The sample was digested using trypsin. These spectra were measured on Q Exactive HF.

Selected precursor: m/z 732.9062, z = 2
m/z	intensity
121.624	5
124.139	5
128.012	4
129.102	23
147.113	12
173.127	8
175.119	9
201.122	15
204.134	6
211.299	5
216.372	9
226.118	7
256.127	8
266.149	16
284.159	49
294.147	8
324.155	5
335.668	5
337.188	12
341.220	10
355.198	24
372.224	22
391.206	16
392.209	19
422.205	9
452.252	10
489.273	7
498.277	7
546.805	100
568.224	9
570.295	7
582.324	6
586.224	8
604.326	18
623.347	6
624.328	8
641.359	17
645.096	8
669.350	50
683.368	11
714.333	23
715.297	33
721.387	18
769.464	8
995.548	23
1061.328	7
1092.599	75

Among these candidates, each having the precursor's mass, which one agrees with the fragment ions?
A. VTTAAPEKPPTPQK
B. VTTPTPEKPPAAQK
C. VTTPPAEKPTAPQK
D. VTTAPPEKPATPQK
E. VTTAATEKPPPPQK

Choose D, VTTAPPEKPATPQK. Matches (b and y ions) = 7 for A, 4 for B, 7 for C, 11 for D and 7 for E.

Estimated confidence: 99%
Fragment assignments: 147.11: y1, 372.22: y3, 641.36: y6, 769.46: y7, 995.55: y9, 498.28: y9^2, 1092.60: y10, 546.81: y10^2, 582.32: y11^2, 683.37: y13^2, 201.12: b2, 129.10: y1-H2O, 623.35: y6-H2O, 624.33: y6-NH3, 489.27: y9-H2O^2, 284.16: b3-H2O, 355.20: b4-H2O, 452.25: b5-H2O, 173.13: a2, 226.12: int(PQ), 266.15: int(APP), 324.16: int(PPE)